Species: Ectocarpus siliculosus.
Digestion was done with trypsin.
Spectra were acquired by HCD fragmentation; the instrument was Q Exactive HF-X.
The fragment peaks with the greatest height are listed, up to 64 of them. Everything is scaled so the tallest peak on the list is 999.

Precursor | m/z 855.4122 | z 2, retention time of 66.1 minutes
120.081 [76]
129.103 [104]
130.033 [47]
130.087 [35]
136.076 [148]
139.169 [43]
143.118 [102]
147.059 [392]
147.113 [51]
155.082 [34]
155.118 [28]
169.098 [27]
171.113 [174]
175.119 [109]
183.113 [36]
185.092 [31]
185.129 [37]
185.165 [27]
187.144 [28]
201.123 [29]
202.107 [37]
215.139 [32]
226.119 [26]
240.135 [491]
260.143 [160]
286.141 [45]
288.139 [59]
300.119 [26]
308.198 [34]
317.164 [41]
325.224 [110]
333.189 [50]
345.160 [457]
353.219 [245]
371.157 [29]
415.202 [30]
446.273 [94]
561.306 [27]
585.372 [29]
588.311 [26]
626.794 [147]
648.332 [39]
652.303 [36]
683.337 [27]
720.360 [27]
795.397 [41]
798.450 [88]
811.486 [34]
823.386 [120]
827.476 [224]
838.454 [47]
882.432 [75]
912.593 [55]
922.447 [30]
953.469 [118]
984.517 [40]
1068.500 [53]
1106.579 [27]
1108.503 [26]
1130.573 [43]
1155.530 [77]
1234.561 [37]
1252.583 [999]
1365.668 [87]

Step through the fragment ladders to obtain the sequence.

At charge 2+, a precursor m/z of 855.4122 gives a neutral mass of 1708.810 Da.

y-ion ladder, read starting at the C-terminus, from H2O plus a proton (19.018):
y1 175.119: +156.101 = R
y3 333.189: +158.070 = perhaps A + S, or G + T (order unknown)
y4 446.273: +113.084 = L/I
y6 648.332: +202.059 = perhaps A + M, or D + S (order unknown)
y7 795.397: +147.065 = F
y8 882.432: +87.035 = S
y9 953.469: +71.037 = A
y10 1068.500: +115.031 = D
y11 1155.530: +87.030 = S
y12 1252.583: +97.053 = P
y13 1365.668: +113.085 = L/I
From the final y ion to the full peptide (MH+): 344.15 = a gap (residues unknown)

b ions read from the N-terminal end; the starting point is a proton (1.007):
b2 171.113: +170.106 = perhaps A + V, or G + L/I (order unknown)
b(n) 345.160: +174.047 = a mass that would fit S + S

Partial sequence: [170.106][174.047]LPSDASF[202.059]L[158.070]R. Leu and Ile weigh the same, so both are written L.

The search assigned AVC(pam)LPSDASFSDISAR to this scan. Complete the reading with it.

- AV: calculated 170.106, observed 170.106
- C(pam): calculated 174.046, observed 174.047
- SD: calculated 202.059, observed 202.059
- SA: calculated 158.069, observed 158.070
The whole peptide comes to 1708.809 Da, against 1708.810 measured.

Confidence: 90%
Assignments:
| m/z | ion |
|---|---|
| 1252.58 | y12+ |
| 345.16 | b3+ |
| 171.11 | b2+ |
| 260.14 | int. C(pam)L-CO |
| 626.79 | y12++ |
| 953.47 | y9+ |
| 175.12 | y1+ |
| 143.12 | a2+ |
| 446.27 | y4+ |
| 1365.67 | y13+ |
| 1155.53 | y11+ |
| 120.08 | immonium F |
| 882.43 | y8+ |
| 288.14 | int. C(pam)L |
| 1068.50 | y10+ |
| 333.19 | y3+ |
| 317.16 | a3+ |
| 795.40 | y7+ |
| 648.33 | y6+ |
| 1234.56 | y12-H2O+ |
| 183.11 | int. IS-H2O |
| 185.09 | int. PS |
| 201.12 | int. IS |
| 371.16 | int. PSDA |
| 683.34 | y13++ |
| 300.12 | int. PSD |